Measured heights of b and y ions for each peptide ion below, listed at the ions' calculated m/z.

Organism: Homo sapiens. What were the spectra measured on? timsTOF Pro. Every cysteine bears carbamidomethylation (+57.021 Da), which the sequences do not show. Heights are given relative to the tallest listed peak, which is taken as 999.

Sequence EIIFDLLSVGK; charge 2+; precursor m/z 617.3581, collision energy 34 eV
    303.203=999 [y3]
    390.235=781 [y4]
    503.319=763 [y5]
    616.403=772 [y6]
    618.313=963 [b5]
    731.430=663 [y7]
    878.498=590 [y8]
    991.582=599 [y9]

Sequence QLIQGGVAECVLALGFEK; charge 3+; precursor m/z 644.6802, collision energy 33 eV
    389.229=964 [y7(2+)]
    593.329=587 [y5]
    664.366=736 [y6]
    696.404=806 [b7]
    767.441=570 [b8]
    777.451=605 [y7]
    876.519=999 [y8]
    1036.550=535 [y9]
    1056.514=614 [b10]

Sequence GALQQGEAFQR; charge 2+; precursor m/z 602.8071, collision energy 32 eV
    242.150=285 [b3]
    303.178=486 [y2]
    370.208=908 [b4]
    450.246=384 [y3]
    498.267=247 [b5]
    521.283=509 [y4]
    650.326=160 [y5]
    684.331=304 [b7]
    707.347=532 [y6]
    755.368=555 [b8]
    835.406=999 [y7]
    902.437=190 [b9]
    963.464=391 [y8]
    1076.548=152 [y9]

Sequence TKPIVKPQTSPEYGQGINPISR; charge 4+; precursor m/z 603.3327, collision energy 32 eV
    262.151=215 [y2]
    440.287=401 [b4]
    472.288=999 [y4]
    539.355=177 [b5]
    586.331=741 [y5]
    653.872=535 [b12(2+)]
    665.841=702 [y12(2+)]
    699.415=569 [y6]
    735.404=569 [b13(2+)]
    756.436=225 [y7]
    993.609=239 [b9]
    1080.641=483 [b10]
    1526.821=263 [b14]

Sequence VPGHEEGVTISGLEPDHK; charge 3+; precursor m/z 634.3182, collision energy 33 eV
    353.661=702 [b7(2+)]
    399.199=330 [y3]
    441.719=999 [y8(2+)]
    453.719=391 [b9(2+)]
    496.251=386 [y4]
    548.785=358 [y10(2+)]
    625.294=396 [y5]
    649.294=344 [b6]
    706.315=811 [b7]
    738.378=434 [y6]
    795.400=664 [y7]
    805.384=485 [b8]
    882.432=382 [y8]
    906.432=207 [b9]
    995.516=320 [y9]
    1096.563=288 [y10]
    1106.548=400 [b11]

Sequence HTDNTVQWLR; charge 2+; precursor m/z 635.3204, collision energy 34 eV
    239.114=962 [b2]
    288.203=515 [y2]
    474.282=529 [y3]
    569.231=701 [b5]
    602.341=559 [y4]
    668.300=455 [b6]
    701.409=373 [y5]
    796.358=663 [b7]
    802.457=783 [y6]
    916.500=507 [y7]
    982.438=447 [b8]
    1031.527=604 [y8]
    1095.522=641 [b9]
    1132.575=999 [y9]

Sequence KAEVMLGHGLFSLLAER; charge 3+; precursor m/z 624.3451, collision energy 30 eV
    375.199=333 [y3]
    433.731=699 [b8(2+)]
    462.242=522 [b9(2+)]
    488.283=549 [y4]
    592.318=627 [b11(2+)]
    601.367=483 [y5]
    635.834=439 [b12(2+)]
    672.375=361 [b6]
    688.399=411 [y6]
    722.392=361 [y13(2+)]
    729.396=627 [b7]
    771.927=522 [y14(2+)]
    835.467=999 [y7]
    836.448=172 [y15(2+)]
    866.455=239 [b8]
    871.967=966 [y16(2+)]
    948.551=488 [y8]
    1005.573=555 [y9]
    1142.632=250 [y10]
    1199.653=466 [y11]

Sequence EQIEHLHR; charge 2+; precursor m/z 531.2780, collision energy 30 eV
    258.108=494 [b2]
    312.178=473 [y2]
    425.262=457 [y3]
    562.321=367 [y4]
    637.294=531 [b5]
    691.363=999 [y5]
    804.448=696 [y6]
    887.437=260 [b7]
    932.506=154 [y7]

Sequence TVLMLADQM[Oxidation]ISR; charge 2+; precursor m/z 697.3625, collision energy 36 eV
    445.248=505 [b4]
    650.329=378 [y5]
    765.356=432 [y6]
    836.393=372 [y7]
    949.477=505 [y8]
    1080.518=999 [y9]
    1193.602=341 [y10]

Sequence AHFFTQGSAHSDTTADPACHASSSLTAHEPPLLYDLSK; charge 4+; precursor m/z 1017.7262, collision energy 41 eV
    209.103=834 [b2]
    356.172=637 [b3]
    474.774=488 [y8(2+)]
    503.240=999 [b4]
    523.300=897 [y9(2+)]
    586.268=590 [b11(2+)]
    604.288=299 [b5]
    625.319=433 [y5]
    691.869=71 [y12(2+)]
    732.346=795 [b6]
    744.829=708 [b14(2+)]
    780.347=787 [b15(2+)]
    789.368=181 [b7]
    837.861=716 [b16(2+)]
    1001.921=559 [b19(2+)]
    1033.531=559 [y19(2+)]
    1045.593=566 [y9]
    1174.635=543 [y10]
    1197.592=700 [y22(2+)]
    1391.671=527 [y26(2+)]

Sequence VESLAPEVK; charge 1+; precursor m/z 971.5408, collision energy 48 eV
    472.277=455 [y4]
    500.271=479 [b5]
    543.314=682 [y5]
    597.324=999 [b6]
    656.398=515 [y6]
    743.430=239 [y7]
    872.472=455 [y8]

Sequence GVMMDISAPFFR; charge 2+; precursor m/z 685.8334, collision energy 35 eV
    637.346=893 [y5]
    724.378=786 [y6]
    952.489=999 [y8]
    1083.529=521 [y9]
    1214.570=617 [y10]

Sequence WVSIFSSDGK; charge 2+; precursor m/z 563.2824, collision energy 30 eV
    373.187=361 [b3]
    406.193=395 [y4]
    493.225=316 [y5]
    640.294=909 [y6]
    753.378=502 [y7]
    840.410=999 [y8]
    922.430=344 [b8]
    939.478=350 [y9]